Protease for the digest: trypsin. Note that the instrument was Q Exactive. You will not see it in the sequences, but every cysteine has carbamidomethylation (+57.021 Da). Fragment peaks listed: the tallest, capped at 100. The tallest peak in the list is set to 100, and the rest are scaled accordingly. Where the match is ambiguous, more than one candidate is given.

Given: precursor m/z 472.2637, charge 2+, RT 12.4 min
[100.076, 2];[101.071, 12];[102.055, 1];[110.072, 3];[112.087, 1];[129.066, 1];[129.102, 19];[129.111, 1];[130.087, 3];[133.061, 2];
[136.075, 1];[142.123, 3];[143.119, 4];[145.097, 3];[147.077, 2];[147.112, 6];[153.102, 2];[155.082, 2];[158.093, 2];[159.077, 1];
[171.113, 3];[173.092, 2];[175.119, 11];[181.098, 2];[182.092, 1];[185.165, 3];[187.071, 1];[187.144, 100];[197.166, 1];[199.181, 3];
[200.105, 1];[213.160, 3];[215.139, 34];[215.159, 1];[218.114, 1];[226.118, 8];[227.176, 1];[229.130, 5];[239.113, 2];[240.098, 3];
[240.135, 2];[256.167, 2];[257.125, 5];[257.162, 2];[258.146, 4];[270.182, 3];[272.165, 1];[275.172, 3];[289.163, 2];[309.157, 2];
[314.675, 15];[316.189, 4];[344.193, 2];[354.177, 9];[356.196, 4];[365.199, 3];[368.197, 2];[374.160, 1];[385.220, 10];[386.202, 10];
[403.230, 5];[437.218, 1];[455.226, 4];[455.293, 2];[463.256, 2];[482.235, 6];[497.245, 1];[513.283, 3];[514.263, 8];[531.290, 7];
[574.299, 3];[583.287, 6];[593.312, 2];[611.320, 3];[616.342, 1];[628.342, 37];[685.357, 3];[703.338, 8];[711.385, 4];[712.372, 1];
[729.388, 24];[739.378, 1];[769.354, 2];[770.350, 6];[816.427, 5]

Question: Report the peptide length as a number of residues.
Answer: Residues: 8.

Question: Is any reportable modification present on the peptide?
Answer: No.

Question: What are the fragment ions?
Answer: 147.112 is y1; 275.172 is y2; 403.230 is y3; 531.290 is y4; 628.342 is y5; 314.675 is y5 2+; 729.388 is y6; 365.199 is y6 2+; 215.139 is b2; 316.189 is b3; 129.102 is y1-H2O; 130.087 is y1-NH3; 257.162 is y2-H2O; 258.146 is y2-NH3; 385.220 is y3-H2O; 386.202 is y3-NH3; 514.263 is y4-NH3; 611.320 is y5-NH3; 711.385 is y6-H2O; 712.372 is y6-NH3; 356.196 is y6-H2O 2+; 187.144 is a2; 463.256 is precursor-H2O 2+; 226.118 is int(PQ); 229.130 is int(QQ-CO); 257.125 is int(QQ); 354.177 is int(PQQ); 455.226 is int(TPQQ); 482.235 is int(PQQQ); 101.071 is imm(Q)

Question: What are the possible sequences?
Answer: TLTPQQQK
Certainty: 0.99

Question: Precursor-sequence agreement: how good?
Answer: Theoretical m/z 472.2640; mass error -0.6 ppm.